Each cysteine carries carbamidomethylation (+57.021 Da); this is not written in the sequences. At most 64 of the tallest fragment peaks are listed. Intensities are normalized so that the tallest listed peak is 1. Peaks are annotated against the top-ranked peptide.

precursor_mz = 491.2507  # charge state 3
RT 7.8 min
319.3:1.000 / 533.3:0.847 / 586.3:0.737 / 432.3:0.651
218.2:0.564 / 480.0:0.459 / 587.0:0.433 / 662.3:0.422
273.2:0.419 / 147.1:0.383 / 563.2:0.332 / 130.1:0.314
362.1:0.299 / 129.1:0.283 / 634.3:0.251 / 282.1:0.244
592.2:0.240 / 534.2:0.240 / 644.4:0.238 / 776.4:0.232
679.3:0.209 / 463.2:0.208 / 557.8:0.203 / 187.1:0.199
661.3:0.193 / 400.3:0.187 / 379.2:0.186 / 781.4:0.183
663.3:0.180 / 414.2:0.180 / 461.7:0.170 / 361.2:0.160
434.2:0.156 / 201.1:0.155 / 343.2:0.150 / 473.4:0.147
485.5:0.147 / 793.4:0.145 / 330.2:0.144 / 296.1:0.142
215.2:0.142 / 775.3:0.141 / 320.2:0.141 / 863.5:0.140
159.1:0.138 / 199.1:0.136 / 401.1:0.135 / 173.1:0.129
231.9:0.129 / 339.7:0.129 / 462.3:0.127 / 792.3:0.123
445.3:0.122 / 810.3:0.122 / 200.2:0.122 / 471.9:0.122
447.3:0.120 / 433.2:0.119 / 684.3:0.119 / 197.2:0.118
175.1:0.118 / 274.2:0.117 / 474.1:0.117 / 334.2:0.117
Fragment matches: {"y1": 147.1, "y2": 218.2, "y3": 319.3, "y4": 432.3, "y5": 533.3, "y6": 662.3, "y7": 776.4, "y8": 863.5, "b3": 379.2, "b7": 810.3, "y1-H2O": 129.1, "y1-NH3": 130.1, "y2-NH3": 201.1, "y4-H2O": 414.2, "b3-H2O": 361.2, "b3-NH3": 362.1, "b4-NH3": 463.2, "b5-NH3": 592.2, "b7-H2O": 792.3, "precursor-H2O+++": 485.5, "y4 iso1": 433.2, "y5 iso1": 534.2}
Interpretation: QLHTESNETLTAK, very strong, 99%
Modified residues: none | Elemental formula: C61H102N18O24 | Monoisotopic mass: 1470.7314 Da | Error: -0.8 ppm | Share of listed intensity explained: 47% | Cleavages seen: 9 of 12 | Species: Homo sapiens | Precursor neutral mass: 1470.730 Da | Residues the ladder does not order: Q1-H3, T4-E5

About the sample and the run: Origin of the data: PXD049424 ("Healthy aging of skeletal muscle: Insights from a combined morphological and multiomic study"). The sample material stems from Homo sapiens. The sample: material: skeletal muscle biopsy; clinical group: healthy (no neuromuscular disorder); extract: whole tissue protein lysate, tryptic digest. Digestion protease: trypsin. The fragmentation method was HCD, and the measurements were made on Orbitrap Fusion Lumos. Expect fragment mass errors of up to 0.5 m/z.